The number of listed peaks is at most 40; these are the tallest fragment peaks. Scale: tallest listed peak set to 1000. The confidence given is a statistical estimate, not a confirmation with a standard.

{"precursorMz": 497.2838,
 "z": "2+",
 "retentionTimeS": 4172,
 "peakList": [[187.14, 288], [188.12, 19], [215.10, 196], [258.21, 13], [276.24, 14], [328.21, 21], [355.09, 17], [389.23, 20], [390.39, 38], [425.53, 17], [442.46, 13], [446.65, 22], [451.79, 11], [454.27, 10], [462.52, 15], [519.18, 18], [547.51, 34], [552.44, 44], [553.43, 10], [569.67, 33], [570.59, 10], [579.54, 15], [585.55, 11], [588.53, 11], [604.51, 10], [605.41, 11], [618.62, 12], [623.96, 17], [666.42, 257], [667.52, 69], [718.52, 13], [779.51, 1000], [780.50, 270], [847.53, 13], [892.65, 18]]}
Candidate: TLINYLEK (prob. 99%)
Modified residues: none
Molecular formula: C46H76N10O14
Theoretical neutral mass: 992.5542 Da
Precursor mass error: -1.2 ppm
Explained intensity: 86%
Bonds covered: 4 of 7
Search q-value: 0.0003
Measured neutral mass: 992.553 Da
Stretches of unproven order: Y5-K8
Assignments: 552.44 (y4), 666.42 (y5), 779.51 (y6), 390.39 (y6(2+)), 446.65 (y7(2+)), 215.10 (b2), 328.21 (b3), 187.14 (a2), 553.43 (y4 13C), 667.52 (y5 13C), 780.50 (y6 13C)

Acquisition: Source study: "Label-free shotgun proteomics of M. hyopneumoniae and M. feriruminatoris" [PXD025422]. Organisms in this study: Mesomycoplasma hyopneumoniae 232 and Mycoplasma feriruminatoris. Experimental condition: strain: 232; material: cells; medium: Hayflick medium without glucose with 0.5% sodium pyruvate; time: 48 h growth. Protease: trypsin. Acquisition details: instrument LTQ Orbitrap Velos, fragmentation CID. The fragment scans are low resolution (about ±0.5 m/z).